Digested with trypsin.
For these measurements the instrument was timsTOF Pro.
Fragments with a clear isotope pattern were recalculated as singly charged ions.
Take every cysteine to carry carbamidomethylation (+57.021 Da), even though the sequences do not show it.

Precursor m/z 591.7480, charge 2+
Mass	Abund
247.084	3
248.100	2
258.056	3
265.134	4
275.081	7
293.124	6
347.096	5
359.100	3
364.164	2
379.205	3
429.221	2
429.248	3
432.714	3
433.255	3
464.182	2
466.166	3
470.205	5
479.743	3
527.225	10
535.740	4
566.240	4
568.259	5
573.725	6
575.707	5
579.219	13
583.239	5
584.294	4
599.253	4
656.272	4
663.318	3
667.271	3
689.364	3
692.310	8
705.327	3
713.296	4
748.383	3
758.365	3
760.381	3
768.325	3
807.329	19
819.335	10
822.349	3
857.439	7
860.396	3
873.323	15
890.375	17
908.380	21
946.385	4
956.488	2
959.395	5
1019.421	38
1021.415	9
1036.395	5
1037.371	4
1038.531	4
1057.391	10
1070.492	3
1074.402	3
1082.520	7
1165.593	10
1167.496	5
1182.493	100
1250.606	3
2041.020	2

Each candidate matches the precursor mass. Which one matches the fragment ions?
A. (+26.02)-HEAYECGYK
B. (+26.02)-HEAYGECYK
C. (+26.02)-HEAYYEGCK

B - (+26.02)-HEAYGECYK.

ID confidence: 0.85
Assigned peaks: a2 at 265.13 | b2 at 293.12 | b3 at 364.16 | y3 at 470.21 | b4 at 527.23 | b5-H2O at 566.24 | prec-NH3(2+) at 583.24 | y4 at 599.25 | y5 at 656.27 | b6 at 713.30 | y6 at 819.34 | b7 at 873.32 | y7 at 890.38 | y8 at 1019.42 | b8 at 1036.40 | prec at 1182.49